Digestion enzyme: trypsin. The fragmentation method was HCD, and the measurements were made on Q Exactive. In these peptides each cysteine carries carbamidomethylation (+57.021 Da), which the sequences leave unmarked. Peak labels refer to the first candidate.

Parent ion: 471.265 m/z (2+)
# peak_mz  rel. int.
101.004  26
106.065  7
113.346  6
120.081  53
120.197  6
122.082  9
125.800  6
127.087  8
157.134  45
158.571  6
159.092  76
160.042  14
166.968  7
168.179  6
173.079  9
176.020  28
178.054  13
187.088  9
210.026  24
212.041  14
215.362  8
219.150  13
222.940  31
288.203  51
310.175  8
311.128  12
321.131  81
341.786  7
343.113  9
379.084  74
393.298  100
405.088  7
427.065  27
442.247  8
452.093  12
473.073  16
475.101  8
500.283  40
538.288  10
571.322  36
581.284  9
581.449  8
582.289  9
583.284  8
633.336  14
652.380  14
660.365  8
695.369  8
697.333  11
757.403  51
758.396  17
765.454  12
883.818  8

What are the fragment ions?
288.203 = y2, 500.283 = y4, 571.322 = y5, 757.403 = y6, 442.247 = b4, 157.134 = a2, 159.092 = W immonium

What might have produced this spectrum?
ALWAPDLR
Conf.: very high

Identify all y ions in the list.
y2, y4, y5 and y6.